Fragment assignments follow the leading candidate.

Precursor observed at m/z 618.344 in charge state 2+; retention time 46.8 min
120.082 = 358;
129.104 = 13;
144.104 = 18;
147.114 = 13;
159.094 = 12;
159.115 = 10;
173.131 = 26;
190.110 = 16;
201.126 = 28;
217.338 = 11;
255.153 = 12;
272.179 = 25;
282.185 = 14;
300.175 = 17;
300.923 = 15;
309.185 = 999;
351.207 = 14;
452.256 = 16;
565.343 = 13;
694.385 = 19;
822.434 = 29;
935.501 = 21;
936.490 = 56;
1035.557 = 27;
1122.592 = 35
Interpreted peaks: y1 at 147.114, y3 at 351.207, y4 at 452.256, y5 at 565.343, y6 at 694.385, y8 at 936.490, y9 at 1035.557, y10 at 1122.592, b2 at 201.126, y1-H2O at 129.104, b3-H2O at 282.185, a2 at 173.131, F immonium at 120.082
Putative peptide: ISVNQELTGFK (very high)
Formula: C55H90N14O18
Share of listed intensity explained: 35%
Observed mass: 1234.673 Da
Order taken from the database: N4-Q5, G9-F10

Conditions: The sample: material: bacterial cells; medium: meat simulation medium; time: exponential growth phase. The peptides result from digestion with trypsin. Instrument: Q Exactive HF-X, HCD.